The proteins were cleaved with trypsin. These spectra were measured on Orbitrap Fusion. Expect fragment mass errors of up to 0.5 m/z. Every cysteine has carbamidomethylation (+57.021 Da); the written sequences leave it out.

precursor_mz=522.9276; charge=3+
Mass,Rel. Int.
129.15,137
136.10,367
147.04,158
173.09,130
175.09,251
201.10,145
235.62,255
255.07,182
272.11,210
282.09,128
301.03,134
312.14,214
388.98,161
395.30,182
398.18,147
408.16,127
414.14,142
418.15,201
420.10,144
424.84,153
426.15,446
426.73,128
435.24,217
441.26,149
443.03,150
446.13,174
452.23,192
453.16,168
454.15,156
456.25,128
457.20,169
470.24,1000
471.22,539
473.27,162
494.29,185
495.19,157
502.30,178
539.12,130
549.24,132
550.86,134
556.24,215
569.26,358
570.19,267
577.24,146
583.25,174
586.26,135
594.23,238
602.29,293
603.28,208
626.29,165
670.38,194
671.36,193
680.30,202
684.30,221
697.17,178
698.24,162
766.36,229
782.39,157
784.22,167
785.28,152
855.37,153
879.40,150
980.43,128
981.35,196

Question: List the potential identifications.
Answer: DGVCHQSLTVPTPR, 0.99

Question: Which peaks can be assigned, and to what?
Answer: 173.09 b2 | 175.09 y1 | 235.62 y4²⁺ | 272.11 y2 or b3 | 414.14 b4-H2O | 452.23 y4-H2O | 470.24 y4 | 549.24 b10²⁺ | 569.26 y5 or b5 | 670.38 y6 | 697.17 b6 or b13²⁺ | 784.22 b7 | 879.40 b8-H2O

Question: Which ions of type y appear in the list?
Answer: y1, y4 and y6.

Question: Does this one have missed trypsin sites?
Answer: No site was missed.